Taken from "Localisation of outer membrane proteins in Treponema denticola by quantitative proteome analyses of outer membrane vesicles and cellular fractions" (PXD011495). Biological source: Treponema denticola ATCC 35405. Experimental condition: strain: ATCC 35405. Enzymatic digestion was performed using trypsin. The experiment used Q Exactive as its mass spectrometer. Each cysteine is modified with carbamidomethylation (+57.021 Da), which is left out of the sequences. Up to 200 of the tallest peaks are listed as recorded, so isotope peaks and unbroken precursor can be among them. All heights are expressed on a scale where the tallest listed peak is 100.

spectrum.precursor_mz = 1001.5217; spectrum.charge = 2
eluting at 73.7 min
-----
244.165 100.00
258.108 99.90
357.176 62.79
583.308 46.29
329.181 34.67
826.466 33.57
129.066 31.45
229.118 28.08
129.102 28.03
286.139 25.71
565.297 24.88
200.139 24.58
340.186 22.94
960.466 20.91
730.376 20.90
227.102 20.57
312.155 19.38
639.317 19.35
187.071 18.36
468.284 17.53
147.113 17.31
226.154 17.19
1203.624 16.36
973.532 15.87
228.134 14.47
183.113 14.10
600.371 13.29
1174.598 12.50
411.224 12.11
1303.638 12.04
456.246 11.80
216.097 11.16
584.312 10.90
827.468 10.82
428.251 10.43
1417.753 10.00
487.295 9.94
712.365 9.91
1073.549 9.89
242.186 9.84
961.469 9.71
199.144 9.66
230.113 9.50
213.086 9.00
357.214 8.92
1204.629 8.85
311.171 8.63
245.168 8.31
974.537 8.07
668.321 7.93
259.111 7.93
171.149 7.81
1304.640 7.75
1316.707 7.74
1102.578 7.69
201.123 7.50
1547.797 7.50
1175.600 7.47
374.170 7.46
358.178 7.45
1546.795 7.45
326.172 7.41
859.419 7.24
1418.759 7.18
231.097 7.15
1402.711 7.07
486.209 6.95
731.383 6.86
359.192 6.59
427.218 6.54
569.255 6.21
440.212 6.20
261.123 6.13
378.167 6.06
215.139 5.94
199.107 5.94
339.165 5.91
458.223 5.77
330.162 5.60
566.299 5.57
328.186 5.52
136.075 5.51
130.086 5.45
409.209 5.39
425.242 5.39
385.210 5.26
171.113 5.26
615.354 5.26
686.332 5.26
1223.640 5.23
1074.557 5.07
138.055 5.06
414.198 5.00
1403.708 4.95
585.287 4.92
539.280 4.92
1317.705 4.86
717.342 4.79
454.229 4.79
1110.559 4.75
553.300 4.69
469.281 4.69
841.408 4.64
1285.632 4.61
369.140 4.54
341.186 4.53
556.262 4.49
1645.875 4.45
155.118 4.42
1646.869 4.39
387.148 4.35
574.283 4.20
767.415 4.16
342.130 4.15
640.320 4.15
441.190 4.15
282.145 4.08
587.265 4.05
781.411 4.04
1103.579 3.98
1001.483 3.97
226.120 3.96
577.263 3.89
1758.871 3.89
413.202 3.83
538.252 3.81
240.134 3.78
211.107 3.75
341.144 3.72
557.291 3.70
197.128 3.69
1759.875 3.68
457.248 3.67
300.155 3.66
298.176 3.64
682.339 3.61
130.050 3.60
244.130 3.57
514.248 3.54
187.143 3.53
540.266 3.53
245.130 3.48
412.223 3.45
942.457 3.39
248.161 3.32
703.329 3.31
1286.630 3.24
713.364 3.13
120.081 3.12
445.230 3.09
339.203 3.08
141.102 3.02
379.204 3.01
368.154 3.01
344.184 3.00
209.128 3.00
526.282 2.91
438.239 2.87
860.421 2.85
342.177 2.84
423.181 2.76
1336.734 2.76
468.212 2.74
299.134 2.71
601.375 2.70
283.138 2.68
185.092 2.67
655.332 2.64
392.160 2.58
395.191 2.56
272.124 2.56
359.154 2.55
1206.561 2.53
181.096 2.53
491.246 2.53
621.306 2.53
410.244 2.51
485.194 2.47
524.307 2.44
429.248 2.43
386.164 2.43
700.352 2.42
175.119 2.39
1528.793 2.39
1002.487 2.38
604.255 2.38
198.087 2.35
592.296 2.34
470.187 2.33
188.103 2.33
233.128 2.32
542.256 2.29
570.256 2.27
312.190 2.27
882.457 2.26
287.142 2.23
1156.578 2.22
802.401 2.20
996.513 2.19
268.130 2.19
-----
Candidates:
* AGEVVETLTEFPELKDPK [confident]
Mass error: -0.9 ppm
Bonds covered: 14 of 17
Protein: V-type ATP synthase alpha chain (atpA, Q73M28)
Protein's organism: Treponema denticola
Observed mass: 2001.029 Da
Order taken from the database: A1-G2, P12-E13, L14-K15
Ion assignments:
  147.113 y1
  244.165 y2
  359.192 y3
  600.371 y5
  826.466 y7
  973.532 y8
  1102.578 y9
  1203.624 y10
  1316.707 y11
  1417.753 y12
  1546.795 y13
  1645.875 y14
  129.066 b2
  258.108 b3
  357.176 b4
  456.246 b5
  585.287 b6
  686.332 b7
  1758.871 b16
  129.102 y1-H2O
  130.086 y1-NH3
  226.154 y2-H2O
  1528.793 y13-H2O
  339.165 b4-H2O
  668.321 b7-H2O
  781.411 b8-H2O
  882.457 b9-H2O
  230.113 a3
  329.181 a4
  428.251 a5
  557.291 a6
  268.130 GEV-H2O internal
  286.139 GEV internal
  326.172 ETL-H2O internal
  328.186 EVV internal
  340.186 PEL internal
  344.184 ETL internal
  357.214 LKD internal
  374.170 EFP internal
  378.167 TEF internal
  385.210 GEVV internal
  445.230 ETLT internal
  468.284 PELK internal
  491.246 LTEF internal
  583.308 PELKD internal
  120.081 F immonium
  245.168 y2 13C
  259.111 b3 13C
  287.142 GEV internal 13C
  358.178 b4 13C
  457.248 b5 13C
  584.312 PELKD internal 13C
  601.375 y5 13C
  827.468 y7 13C
  974.537 y8 13C
  1103.579 y9 13C
  1204.629 y10 13C
  1317.705 y11 13C
  1418.759 y12 13C
  1547.797 y13 13C
  1646.869 y14 13C
  1759.875 b16 13C